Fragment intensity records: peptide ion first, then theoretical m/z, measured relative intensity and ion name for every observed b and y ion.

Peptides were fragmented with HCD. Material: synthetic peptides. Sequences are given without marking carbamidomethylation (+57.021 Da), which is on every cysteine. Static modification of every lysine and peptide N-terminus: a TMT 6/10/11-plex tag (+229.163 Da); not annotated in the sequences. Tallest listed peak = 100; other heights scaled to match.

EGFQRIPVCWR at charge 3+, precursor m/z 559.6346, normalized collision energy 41
175.119  38 "y1"
359.179  4 "y5^2+"
359.213  12 "b1"
361.198  8 "y2"
415.721  2 "y6^2+"
416.234  28 "b2"
424.235  46 "b5^2+"
480.777  12 "b6^2+"
493.771  2 "y7^2+"
521.229  14 "y3"
529.303  14 "b7^2+"
557.801  2 "y8^2+"
563.303  40 "b3"
578.837  17 "b8^2+"
620.297  12 "y4"
631.335  1 "y9^2+"
658.853  11 "b9^2+"
659.846  22 "y10^2+"
691.361  17 "b4"
717.350  100 "y5"
830.434  48 "y6"
847.462  1 "b5"
960.546  1 "b6"
1318.684  2 "y10"

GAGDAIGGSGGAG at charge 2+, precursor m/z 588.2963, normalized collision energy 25
204.098  7 "y3"
261.119  14 "y4"
348.151  7 "y5"
405.173  8 "y6"
462.194  26 "y7"
530.277  8 "b4"
575.278  3 "y8"
601.314  35 "b5"
714.398  100 "b6"
771.420  34 "b7"
828.441  23 "b8"
915.473  21 "b9"
972.495  14 "b10"
1029.516  15 "b11"

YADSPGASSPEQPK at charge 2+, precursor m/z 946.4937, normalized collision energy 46
376.276  24 "y1"
393.234  42 "b1"
464.271  21 "b2"
473.328  69 "y2"
579.298  100 "b3"
601.387  3 "y3"
666.330  25 "b4"
730.430  1 "y4"
763.382  3 "b5"
820.404  14 "b6"
827.482  7 "y5"
891.441  8 "b7"
914.514  1 "y6"
978.473  4 "b8"
1065.505  2 "b9"

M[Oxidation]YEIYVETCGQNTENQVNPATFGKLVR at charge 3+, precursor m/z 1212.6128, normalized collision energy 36
175.119  19 "y1"
274.187  4 "y2"
377.206  11 "b1"
387.271  5 "y3"
401.279  4 "y5^2+"
474.813  4 "y6^2+"
525.337  5 "y7^2+"
540.269  5 "b2"
609.382  41 "y9^2+"
666.404  22 "y10^2+"
669.312  24 "b3"
715.938  8 "y11^2+"
779.967  6 "y12^2+"
782.396  33 "b4"
801.551  19 "y5"
836.988  13 "y13^2+"
901.510  5 "y14^2+"
945.459  34 "b5"
948.619  16 "y6"
952.034  7 "y15^2+"
1009.055  4 "y16^2+"
1044.527  29 "b6"
1049.667  16 "y7"
1101.595  8 "y18^2+"
1120.704  10 "y8"
1173.570  23 "b7"
1181.610  7 "y19^2+"
1217.757  100 "y9"
1232.134  10 "y20^2+"
1274.618  9 "b8"
1296.656  6 "y21^2+"
1331.800  69 "y10"
1430.868  28 "y11"
1434.648  3 "b9"
1558.927  7 "y12"
1672.970  7 "y13"
1802.012  3 "y14"

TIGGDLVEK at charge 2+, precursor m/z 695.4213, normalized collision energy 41
331.218  83 "b1"
376.276  62 "y1"
444.302  28 "b2"
501.323  15 "b3"
505.318  47 "y2"
558.345  7 "b4"
604.387  23 "y3"
673.372  100 "b5"
717.471  36 "y4"
786.456  35 "b6"
832.498  6 "y5"
885.524  22 "b7"
889.519  8 "y6"
946.541  27 "y7"
1014.567  13 "b8"
1059.625  16 "y8"

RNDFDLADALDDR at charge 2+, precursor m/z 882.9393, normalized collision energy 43
175.119  91 "y1"
290.146  100 "y2"
386.271  16 "b1"
405.173  5 "y3"
495.764  5 "b6^2+"
500.314  5 "b2"
518.257  2 "y4"
531.282  4 "b7^2+"
588.796  27 "b8^2+"
589.294  42 "y5"
615.341  20 "b3"
624.315  3 "b9^2+"
704.321  3 "y6"
762.410  3 "b4"
775.358  2 "y7"
877.437  21 "b5"
888.442  10 "y8"
990.521  2 "b6"
1003.469  1 "y9"
1061.558  2 "b7"
1150.537  3 "y10"
1176.585  9 "b8"

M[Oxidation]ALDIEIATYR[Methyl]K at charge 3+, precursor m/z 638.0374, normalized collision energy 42
273.700  2 "y2^2+"
355.232  10 "y3^2+"
376.276  100 "y1"
377.206  10 "b1"
405.755  4 "y4^2+"
441.274  8 "y5^2+"
448.243  9 "b2"
497.816  35 "y6^2+"
546.393  2 "y2"
561.327  6 "b3"
562.337  9 "y7^2+"
618.879  49 "y8^2+"
676.354  25 "b4"
709.456  4 "y3"
732.935  15 "y10^2+"
768.453  33 "y11^2+"
881.541  15 "y5"
918.480  11 "b6"
994.625  11 "y6"
1031.564  2 "b7"
1123.667  13 "y7"
1236.751  6 "y8"
1351.778  9 "y9"
1464.862  3 "y10"

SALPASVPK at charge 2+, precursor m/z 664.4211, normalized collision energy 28
317.202  7 "b1"
376.276  2 "y1"
388.239  23 "b2"
414.263  2 "y6^2+"
470.805  2 "y7^2+"
473.328  82 "y2"
501.323  100 "b3"
572.397  5 "y3"
598.376  1 "b4"
659.429  8 "y4"
669.413  7 "b5"
730.466  3 "y5"
756.445  9 "b6"
827.519  87 "y6"
855.514  29 "b7"
940.603  7 "y7"
1011.640  4 "y8"

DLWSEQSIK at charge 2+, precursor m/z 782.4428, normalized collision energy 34
345.197  100 "b1"
376.276  93 "y1"
458.281  67 "b2"
489.360  24 "y2"
576.392  34 "y3"
644.361  38 "b3"
704.450  23 "y4"
731.393  22 "b4"
833.493  16 "y5"
860.435  25 "b5"
920.525  39 "y6"
988.494  20 "b6"
1075.526  18 "b7"
1106.604  22 "y7"
1188.610  11 "b8"
1219.688  13 "y8"

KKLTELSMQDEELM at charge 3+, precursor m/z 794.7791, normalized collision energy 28
150.058  16 "y1"
263.142  25 "y2"
529.389  2 "b3^2+"
644.434  5 "b5^2+"
700.976  10 "b6^2+"
744.492  14 "b7^2+"
810.012  13 "b8^2+"
874.041  21 "b9^2+"
931.555  29 "b10^2+"
996.076  29 "b11^2+"
1060.597  100 "b12^2+"
1117.140  8 "b13^2+"

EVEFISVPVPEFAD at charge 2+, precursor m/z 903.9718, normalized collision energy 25
205.082  1 "y2"
352.150  10 "y3"
359.213  1 "b1"
578.246  100 "y5"
587.324  3 "b3"
677.314  1 "y6"
734.392  7 "b4"
774.367  35 "y7"
847.476  17 "b5"
873.435  2 "y8"
934.508  18 "b6"
1033.577  43 "b7"
1130.630  3 "b8"
1229.698  43 "b9"
1455.793  2 "b11"

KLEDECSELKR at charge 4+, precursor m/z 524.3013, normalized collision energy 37
175.119  51 "y1"
266.692  4 "y2^2+"
294.218  23 "b1^2+"
323.234  45 "y3^2+"
350.760  11 "b2^2+"
387.755  3 "y4^2+"
415.281  21 "b3^2+"
431.271  5 "y5^2+"
472.794  100 "b4^2+"
511.287  39 "y6^2+"
532.377  2 "y2"
537.316  51 "b5^2+"
575.808  82 "y7^2+"
587.428  2 "b1"
617.331  30 "b6^2+"
633.321  27 "y8^2+"
640.695  81 "b10^3+"
660.847  25 "b7^2+"
697.843  13 "y9^2+"
725.368  50 "b8^2+"
754.385  30 "y10^2+"
781.910  6 "b9^2+"
861.536  2 "y5"
1265.636  2 "y8"

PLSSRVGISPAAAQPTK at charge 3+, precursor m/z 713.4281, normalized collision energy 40
287.692  5 "y3^2+"
376.276  56 "y1"
385.740  6 "b5^2+"
440.307  9 "b2"
463.785  4 "b7^2+"
477.323  24 "y2"
520.327  4 "b8^2+"
527.339  5 "b3"
563.843  8 "b9^2+"
574.376  100 "y3"
612.369  4 "b10^2+"
614.371  5 "b4"
647.888  26 "b11^2+"
683.406  32 "b12^2+"
702.435  8 "y4"
718.925  19 "b13^2+"
770.472  3 "b5"
773.472  12 "y5"
782.954  15 "b14^2+"
806.473  2 "y14^2+"
831.480  3 "b15^2+"
844.509  8 "y6"
849.989  2 "y15^2+"
869.541  2 "b6"
906.531  3 "y16^2+"
915.546  4 "y7"
926.562  4 "b7"
1012.599  9 "y8"
1039.646  3 "b8"
1126.678  4 "b9"
1269.736  5 "y11"
1365.805  3 "b12"
1436.842  6 "b13"
1564.901  7 "b14"

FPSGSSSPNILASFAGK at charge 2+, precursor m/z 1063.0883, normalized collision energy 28
376.276  12 "y1"
377.239  100 "b1"
433.297  35 "y2"
504.334  13 "y3"
561.323  7 "b3"
618.345  4 "b4"
651.403  12 "y4"
705.377  8 "b5"
738.435  21 "y5"
792.409  8 "b6"
809.472  23 "y6"
874.973  58 "y16^2+"
879.441  25 "b7"
922.556  21 "y7"
1035.640  4 "y8"
1090.537  7 "b9"
1203.621  8 "b10"
1246.736  22 "y10"
1316.705  13 "b11"
1333.768  7 "y11"
1387.742  9 "b12"
1420.800  5 "y12"
1474.774  4 "b13"
1692.879  8 "b15"
1748.938  18 "y16"